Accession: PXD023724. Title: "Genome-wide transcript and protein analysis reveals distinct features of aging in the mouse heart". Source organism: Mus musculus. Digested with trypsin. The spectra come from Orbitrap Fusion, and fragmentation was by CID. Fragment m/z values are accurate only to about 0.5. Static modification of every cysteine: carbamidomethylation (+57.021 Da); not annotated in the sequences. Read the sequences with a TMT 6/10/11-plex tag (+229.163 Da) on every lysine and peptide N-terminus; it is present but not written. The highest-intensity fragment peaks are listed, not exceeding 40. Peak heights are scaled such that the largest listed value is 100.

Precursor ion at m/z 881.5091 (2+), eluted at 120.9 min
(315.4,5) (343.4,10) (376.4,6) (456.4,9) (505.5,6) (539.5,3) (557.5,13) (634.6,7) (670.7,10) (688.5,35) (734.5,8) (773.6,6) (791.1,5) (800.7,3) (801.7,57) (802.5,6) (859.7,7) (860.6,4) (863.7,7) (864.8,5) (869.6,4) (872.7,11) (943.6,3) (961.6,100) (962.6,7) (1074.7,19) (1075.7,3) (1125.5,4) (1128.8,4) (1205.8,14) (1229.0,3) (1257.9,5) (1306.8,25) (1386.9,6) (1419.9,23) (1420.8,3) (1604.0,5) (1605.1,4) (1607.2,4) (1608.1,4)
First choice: ILTMIPTEEEK
Confidence in the match: near certain, 99%
Mods: only the fixed ones; Elemental formula: C73[13C]8H138N14[15N]2O24S; Calculated monoisotopic mass: 1761.0000 Da; Error: +2.1 ppm; Explained intensity: 85%; Bonds covered: 8 of 10; Protein match: FH1/FH2 domain-containing protein 3 (Fhod3, Q76LL6); Location: 1158-1168; Taxon: Mus musculus; Order taken from the database: P6-E8
Peaks accounted for: 376.4 y1; 505.5 y2; 634.6 y3; 961.6 y6; 1074.7 y7; 1205.8 y8; 1306.8 y9; 1419.9 y10; 343.4 b1; 456.4 b2; 557.5 b3; 688.5 b4; 801.7 b5; 1128.8 b8; 1257.9 b9; 1386.9 b10; 943.6 y6-H2O; 539.5 b3-H2O; 670.7 b4-H2O; 315.4 a1; 773.6 a5; 872.7 p-H2O++; 802.5 b5 iso1; 962.6 y6 iso1; 1075.7 y7 iso1; 1420.8 y10 iso1